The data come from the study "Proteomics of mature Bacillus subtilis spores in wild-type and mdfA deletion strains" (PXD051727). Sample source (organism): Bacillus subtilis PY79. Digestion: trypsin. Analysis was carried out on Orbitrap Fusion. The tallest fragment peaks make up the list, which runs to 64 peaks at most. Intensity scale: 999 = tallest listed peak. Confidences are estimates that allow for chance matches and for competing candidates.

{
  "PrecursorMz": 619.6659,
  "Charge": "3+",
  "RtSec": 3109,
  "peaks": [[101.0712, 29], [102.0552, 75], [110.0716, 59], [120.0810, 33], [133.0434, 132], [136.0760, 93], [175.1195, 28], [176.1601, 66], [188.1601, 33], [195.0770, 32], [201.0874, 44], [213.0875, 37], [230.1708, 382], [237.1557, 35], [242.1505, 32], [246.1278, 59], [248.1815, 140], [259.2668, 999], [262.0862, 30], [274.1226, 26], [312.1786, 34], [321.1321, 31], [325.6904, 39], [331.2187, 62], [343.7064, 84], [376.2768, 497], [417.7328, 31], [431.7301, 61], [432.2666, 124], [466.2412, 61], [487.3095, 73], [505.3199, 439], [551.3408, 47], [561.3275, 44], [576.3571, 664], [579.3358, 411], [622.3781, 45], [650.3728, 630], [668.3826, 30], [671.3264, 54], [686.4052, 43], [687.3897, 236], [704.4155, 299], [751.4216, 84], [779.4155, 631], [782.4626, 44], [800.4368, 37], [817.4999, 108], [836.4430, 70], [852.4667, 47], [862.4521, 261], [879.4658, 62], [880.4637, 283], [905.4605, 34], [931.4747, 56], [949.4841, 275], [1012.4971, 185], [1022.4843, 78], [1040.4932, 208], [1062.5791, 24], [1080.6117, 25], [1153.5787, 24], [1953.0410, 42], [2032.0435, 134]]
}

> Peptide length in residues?
Its length is 12 residues.

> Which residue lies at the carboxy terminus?
The residue is lysine (K).

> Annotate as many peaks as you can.
576.36 y(3), 779.42 b(5), 650.37 b(4), 376.28 y(1), 505.32 y(2), 579.34 b(3), 230.17 tag ion, 704.42 y(4), 880.46 b(6), 862.45 b(6)-H2O, 687.39 y(4)-NH3, 1040.49 b(7), 1012.50 a(7), 133.04 Imm-C(cam), 432.27 b(2), 817.50 y(5), 343.71 y(4)-H2O^2, 751.42 a(5), 1022.48 b(7)-H2O, 102.06 Imm-E, 487.31 y(2)-H2O, 331.22 b(1), 246.13 C(+57.02)L-CO internal, 852.47 a(6), 551.34 a(3), 622.38 a(4), 201.09 AE internal, 561.33 b(3)-H2O, 686.41 y(4)-H2O, 120.08 Imm-F, 242.15 LQ internal, 262.09 TC(+57.02) internal, 101.07 Imm-Q, 274.12 C(+57.02)L internal, 1153.58 b(8)

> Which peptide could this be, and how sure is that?
(+229.16)-TTFAETC(+57.02)LQAEK(+229.16)
Confidence: 0.99

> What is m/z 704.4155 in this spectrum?
The peak at m/z 704.4155 is the ion y(4), which here means the last 4 residues (QAEK), charge 1+.

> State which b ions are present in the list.
b1, b2, b3, b4, b5, b6, b7 and b8.